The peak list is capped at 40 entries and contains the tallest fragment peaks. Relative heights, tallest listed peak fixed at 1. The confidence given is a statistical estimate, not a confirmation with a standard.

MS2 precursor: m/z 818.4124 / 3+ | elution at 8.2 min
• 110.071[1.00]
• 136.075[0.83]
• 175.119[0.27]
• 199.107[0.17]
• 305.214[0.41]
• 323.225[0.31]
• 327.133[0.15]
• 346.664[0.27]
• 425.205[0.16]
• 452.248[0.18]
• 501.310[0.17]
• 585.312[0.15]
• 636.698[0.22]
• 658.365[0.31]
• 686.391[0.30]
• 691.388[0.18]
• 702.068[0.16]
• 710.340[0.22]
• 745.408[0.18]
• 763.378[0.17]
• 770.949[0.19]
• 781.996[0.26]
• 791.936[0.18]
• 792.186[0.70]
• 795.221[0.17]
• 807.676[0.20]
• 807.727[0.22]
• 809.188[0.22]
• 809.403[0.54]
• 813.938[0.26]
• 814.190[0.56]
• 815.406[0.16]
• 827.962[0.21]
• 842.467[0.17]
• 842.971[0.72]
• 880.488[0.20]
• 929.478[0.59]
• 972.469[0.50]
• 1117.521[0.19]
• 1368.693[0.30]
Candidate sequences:
1. [+304.2071]-M[+15.9949]EEVYLPDNINEGQVQVR, probability 99%
Modifications: a TMTpro tag on the N-terminus and oxidation on M1 | Elemental formula: C99[13C]7H170N26[15N]2O36S | Intensity explained: 36% | Bond coverage: 9 of 17 | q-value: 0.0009 | From protein: Prostaglandin reductase 2 (PTGR2, Q8N8N7) | Position in protein: 25-42 | Organism: Homo sapiens | Order taken from the database: P7-I10, N11-E12, G13-Q14, V15-V17
Ions assigned:
* 175.119 = y1
* 501.310 = y4
* 686.391 = y6
* 929.478 = y8
* 1368.693 = y12
* 452.248 = b1
* 710.340 = b3
* 809.403 = b4
* 972.469 = b5
* 745.408 = b4-CH4SO
* 136.075 = imm Y
* 305.214 = whole tag

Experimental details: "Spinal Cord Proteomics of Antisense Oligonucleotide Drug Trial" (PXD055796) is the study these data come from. The sample is from Homo sapiens. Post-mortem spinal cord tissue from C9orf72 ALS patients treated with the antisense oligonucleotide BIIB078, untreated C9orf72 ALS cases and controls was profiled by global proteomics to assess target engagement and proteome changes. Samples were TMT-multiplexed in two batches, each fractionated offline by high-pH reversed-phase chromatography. Experimental condition: run type: fraction series; material: spinal cord tissue; extract: high-pH reversed-phase peptide fraction; fraction: 43. Enzymatic digestion was performed using trypsin. Acquisition details: instrument Orbitrap Astral, fragmentation HCD.